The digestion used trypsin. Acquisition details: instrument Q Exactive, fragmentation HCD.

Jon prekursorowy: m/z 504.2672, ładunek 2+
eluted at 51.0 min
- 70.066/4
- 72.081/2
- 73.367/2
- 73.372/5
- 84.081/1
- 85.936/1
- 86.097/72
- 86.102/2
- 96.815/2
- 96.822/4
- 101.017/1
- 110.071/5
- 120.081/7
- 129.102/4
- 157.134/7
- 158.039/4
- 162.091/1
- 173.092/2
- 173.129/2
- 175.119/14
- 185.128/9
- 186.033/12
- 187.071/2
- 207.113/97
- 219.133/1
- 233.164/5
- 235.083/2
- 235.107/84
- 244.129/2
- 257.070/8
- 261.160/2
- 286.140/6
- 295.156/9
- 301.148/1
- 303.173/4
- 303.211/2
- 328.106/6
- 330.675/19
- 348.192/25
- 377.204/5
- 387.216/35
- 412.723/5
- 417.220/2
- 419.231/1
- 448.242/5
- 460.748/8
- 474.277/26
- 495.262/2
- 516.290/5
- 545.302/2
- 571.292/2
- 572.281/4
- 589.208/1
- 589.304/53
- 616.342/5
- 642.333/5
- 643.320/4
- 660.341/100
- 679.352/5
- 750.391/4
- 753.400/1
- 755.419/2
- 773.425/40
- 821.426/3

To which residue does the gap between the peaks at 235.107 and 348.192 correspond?
It works out to 113.085, which fits leucine or isoleucine (L/I) (residue mass 113.084).

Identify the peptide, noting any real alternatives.
SFIADGNKR (very strong)

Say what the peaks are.
84.081,immonium K-NH3
86.097,immonium L/I
120.081,immonium F
157.134,int(IA-CO)
175.119,y1
185.128,int(IA)
187.071,int(AD)
207.113,a2
233.164,int(FI-CO)
235.107,b2
261.160,int(FI)
295.156,y5²⁺
303.211,y2
330.675,y6²⁺
348.192,b3
387.216,y7²⁺
419.231,b4
460.748,y8²⁺
474.277,y4
495.262,prec-H2O²⁺
571.292,y5-H2O
572.281,y5-NH3
589.304,y5
642.333,y6-H2O
643.320,y6-NH3
660.341,y6
755.419,y7-H2O
773.425,y7

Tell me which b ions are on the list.
b2, b3 and b4.

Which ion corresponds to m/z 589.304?
m/z 589.304, ion y5, the last 5 residues (DGNKR), charge 1+.